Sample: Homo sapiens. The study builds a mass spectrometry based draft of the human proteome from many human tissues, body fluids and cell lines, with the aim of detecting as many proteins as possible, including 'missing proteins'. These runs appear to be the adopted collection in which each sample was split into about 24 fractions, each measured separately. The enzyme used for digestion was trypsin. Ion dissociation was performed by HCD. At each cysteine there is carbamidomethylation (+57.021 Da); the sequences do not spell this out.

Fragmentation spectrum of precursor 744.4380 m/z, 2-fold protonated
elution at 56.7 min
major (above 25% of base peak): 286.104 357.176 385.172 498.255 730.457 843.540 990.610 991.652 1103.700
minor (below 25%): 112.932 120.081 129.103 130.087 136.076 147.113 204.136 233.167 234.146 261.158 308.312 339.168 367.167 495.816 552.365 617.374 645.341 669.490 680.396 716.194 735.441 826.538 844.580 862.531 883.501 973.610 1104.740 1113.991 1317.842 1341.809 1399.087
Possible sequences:
1. [Acetyl]-AGDVIFLLSRINK | 90%
PTMs: acetylation on the N-terminus | Precursor mass error: +7.2 ppm | Bond coverage: 8 of 12 | Taxon: Homo sapiens | Precursor neutral mass: 1486.861 Da | Residues the ladder does not order: A1-D3, S9-I11
Identified fragments:
ion	m/z
y8	990.61
b4	385.17
b3	286.10
y9	1103.70
y6	730.46
y7	843.54
b5	498.26
a4	357.18
y5	617.37
immonium F	120.08
y1	147.11
b4-H2O	367.17
y2	261.16
y1-H2O	129.10
y8++	495.82
y1-NH3	130.09